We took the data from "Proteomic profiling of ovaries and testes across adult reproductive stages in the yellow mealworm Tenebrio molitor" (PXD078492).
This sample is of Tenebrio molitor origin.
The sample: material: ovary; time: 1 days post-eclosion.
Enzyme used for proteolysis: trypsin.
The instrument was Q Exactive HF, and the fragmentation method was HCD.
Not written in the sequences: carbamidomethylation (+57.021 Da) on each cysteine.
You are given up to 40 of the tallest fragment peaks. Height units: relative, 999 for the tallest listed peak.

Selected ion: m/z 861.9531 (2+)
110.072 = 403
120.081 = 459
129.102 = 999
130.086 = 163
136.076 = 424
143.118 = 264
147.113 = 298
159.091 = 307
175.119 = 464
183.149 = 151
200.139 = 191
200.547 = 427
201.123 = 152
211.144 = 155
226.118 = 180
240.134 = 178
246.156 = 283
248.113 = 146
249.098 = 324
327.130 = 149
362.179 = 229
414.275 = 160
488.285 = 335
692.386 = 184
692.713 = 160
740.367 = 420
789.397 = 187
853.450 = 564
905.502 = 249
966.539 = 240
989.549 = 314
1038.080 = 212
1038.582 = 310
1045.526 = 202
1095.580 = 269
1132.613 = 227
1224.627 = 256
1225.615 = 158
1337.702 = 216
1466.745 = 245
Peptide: KQELEEILHDLEAR
Match confidence: 99%
Could also be: none close
Mods: none | Chemical formula: C74H123N21O26 | Backbone bonds with an ion: 10 of 13 | Protein match: Myosin heavy chain, non-muscle (GEV33_013563, A0A8J6LDN7) | Position in protein: 1374-1387 | Species: Tenebrio molitor | Observed mass: 1721.892 Da | Order not shown by the fragments: K1-Q2, H9-D10, L11-E12
Peak assignments: 175.12 y1+ +R; 246.16 y2+ +A; 488.29 y4+ +LE; 740.37 y6+ +HD; 853.45 y7+ +L; 966.54 y8+ +I; 1095.58 y9+ +E; 1224.63 y10+ +E; 1337.70 y11+ +L; 1466.75 y12+ +E; 789.40 y13-NH3++; 240.13 b2-NH3+; 110.07 immonium H